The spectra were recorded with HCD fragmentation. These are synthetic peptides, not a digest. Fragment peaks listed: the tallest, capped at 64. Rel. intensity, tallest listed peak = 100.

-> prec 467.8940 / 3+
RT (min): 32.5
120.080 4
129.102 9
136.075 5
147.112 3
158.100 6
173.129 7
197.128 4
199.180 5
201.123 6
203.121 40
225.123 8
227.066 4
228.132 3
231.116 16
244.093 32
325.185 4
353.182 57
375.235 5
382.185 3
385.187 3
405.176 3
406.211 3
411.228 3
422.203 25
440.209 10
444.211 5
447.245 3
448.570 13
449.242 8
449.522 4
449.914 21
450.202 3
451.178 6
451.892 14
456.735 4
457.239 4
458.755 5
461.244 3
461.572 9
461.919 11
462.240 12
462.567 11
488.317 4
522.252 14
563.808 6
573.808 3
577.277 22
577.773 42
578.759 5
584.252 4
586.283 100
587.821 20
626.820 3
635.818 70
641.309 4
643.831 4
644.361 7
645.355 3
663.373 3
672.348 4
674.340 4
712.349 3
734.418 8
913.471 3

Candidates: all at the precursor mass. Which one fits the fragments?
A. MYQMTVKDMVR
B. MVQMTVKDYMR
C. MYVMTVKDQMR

B fits best.

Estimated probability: 0.99
Annotation:
immonium Y: 136.08
int. TV-CO: 173.13
int. TV: 201.12
a2: 203.12
b2: 231.12
y6++: 406.21
y7++: 456.74
y8++: 522.25
y9-H2O++: 577.28
y9-NH3++: 577.77
y4: 584.25
y9++: 586.28
y10-H2O++: 626.82
y10++: 635.82
y5: 712.35